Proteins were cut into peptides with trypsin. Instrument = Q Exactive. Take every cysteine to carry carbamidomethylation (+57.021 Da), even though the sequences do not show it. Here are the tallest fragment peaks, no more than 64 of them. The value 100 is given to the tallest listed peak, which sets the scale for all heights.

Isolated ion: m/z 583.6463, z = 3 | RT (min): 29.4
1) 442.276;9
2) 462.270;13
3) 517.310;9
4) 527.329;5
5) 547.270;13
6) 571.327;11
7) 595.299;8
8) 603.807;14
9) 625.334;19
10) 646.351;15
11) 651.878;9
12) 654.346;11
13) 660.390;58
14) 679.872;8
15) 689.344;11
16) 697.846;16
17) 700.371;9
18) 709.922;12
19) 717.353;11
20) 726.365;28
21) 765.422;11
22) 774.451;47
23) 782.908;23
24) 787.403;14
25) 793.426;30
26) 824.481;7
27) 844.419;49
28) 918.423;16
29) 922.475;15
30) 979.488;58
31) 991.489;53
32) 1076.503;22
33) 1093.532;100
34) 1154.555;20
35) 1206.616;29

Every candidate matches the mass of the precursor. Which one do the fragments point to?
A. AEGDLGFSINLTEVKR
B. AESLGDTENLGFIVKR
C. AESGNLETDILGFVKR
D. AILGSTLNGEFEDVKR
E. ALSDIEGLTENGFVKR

Option: D; peptide: AILGSTLNGEFEDVKR.

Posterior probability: 99%
Annotation: 517.31 = y4 | 646.35 = y5 | 793.43 = y6 | 922.48 = y7 | 979.49 = y8 | 1093.53 = y9 | 547.27 = y9^2+ | 1206.62 = y10 | 603.81 = y10^2+ | 654.35 = y11^2+ | 697.85 = y12^2+ | 726.37 = y13^2+ | 782.91 = y14^2+ | 1076.50 = y9-17 | 595.30 = y10-17^2+ | 689.34 = y12-17^2+ | 717.35 = y13-18^2+